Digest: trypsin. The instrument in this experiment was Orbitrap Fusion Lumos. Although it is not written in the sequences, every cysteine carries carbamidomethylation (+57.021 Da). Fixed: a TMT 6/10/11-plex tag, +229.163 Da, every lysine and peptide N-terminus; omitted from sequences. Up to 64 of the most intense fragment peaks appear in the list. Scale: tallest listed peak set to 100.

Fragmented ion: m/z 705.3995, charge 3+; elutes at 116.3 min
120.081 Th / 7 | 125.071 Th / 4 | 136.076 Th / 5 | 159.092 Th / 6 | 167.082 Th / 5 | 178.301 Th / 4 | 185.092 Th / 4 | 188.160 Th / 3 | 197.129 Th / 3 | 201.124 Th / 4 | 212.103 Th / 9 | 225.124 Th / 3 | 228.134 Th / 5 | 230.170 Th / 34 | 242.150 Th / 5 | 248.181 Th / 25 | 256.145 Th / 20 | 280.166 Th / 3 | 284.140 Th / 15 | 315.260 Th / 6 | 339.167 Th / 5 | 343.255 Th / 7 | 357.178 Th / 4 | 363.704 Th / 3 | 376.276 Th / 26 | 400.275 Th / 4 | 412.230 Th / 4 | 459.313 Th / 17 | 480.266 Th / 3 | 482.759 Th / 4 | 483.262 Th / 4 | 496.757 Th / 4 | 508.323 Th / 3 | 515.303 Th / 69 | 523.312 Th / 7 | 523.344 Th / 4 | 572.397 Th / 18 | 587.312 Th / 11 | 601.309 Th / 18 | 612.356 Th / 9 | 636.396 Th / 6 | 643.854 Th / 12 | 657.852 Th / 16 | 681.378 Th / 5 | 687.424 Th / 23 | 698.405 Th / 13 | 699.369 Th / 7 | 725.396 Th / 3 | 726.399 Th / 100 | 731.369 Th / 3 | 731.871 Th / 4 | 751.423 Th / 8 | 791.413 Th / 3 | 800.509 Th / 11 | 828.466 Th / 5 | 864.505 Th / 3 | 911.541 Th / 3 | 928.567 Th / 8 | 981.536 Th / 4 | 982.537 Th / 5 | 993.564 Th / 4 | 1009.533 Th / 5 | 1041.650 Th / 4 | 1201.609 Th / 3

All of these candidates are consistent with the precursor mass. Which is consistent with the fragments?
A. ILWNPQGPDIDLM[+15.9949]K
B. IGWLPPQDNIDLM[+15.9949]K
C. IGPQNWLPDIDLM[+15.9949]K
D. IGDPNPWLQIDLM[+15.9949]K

IGDPNPWLQIDLM[+15.9949]K, candidate D.

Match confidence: 0.99
Annotated peaks: 159.092 = imm. W, 230.170 = cleaved tag, 315.260 = a1+, 343.255 = b1+, 357.178 = internal-QID, 376.276 = y1+, 400.275 = b2+, 459.313 = y2-CH4SO+, 515.303 = b3+, 523.312 = y2+, 572.397 = y3-CH4SO+, 612.356 = b4+, 636.396 = y3+, 687.424 = y4-CH4SO+, 698.405 = a5+, 726.399 = b5+, 751.423 = y4+, 800.509 = y5-CH4SO+, 864.505 = y5+, 928.567 = y6-CH4SO+, 981.536 = a7+, 982.537 = a7+ 13C, 1009.533 = b7+, 1041.650 = y7-CH4SO+